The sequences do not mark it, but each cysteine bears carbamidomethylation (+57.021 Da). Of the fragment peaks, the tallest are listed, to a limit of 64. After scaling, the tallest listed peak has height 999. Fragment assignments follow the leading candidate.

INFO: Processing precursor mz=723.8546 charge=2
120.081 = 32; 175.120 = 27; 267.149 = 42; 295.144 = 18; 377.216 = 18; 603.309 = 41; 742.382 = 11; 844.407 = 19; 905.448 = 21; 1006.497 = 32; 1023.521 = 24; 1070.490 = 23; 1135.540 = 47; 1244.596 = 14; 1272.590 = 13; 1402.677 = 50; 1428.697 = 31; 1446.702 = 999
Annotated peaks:
175.120,y1 +R
377.216,y3 +TT
603.309,y5 +PE
1023.521,y8 +TYR
295.144,b2 +FF
844.407,b6
1070.490,b8 +PE
1272.590,b10 +TT
742.382,y6-NH3
905.448,y7-NH3
1006.497,y8-NH3
1135.540,y9-NH3
267.149,a2
1244.596,a10
1446.702,parent
120.081,immonium F
Putative IDs:
1. FFETYRPETTR (0.99)
Molecular formula: C66H95N17O20; Bond coverage: 5 of 10; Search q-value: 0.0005; Protein: LIM domain and actin-binding protein 1 isoform X1 (LOC113496135, A0A7E5VRU4); Species: Trichoplusia ni; Neutral mass: 1445.695 Da; Order taken from the database: T4-R6, P7-E8

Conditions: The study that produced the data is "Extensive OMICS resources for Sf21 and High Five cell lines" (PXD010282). Organisms in this study: Spodoptera frugiperda and Trichoplusia ni. Sample details: strain: High Five; material: cells; extract: tryptic peptides, high pH reversed-phase prefractionated; method: MaxQuant Andromeda peak list, HCD FTMS. Peptides were generated by digestion with trypsin. The peak lists were processed by MaxQuant, which moves fragments of known charge to their 1+ m/z.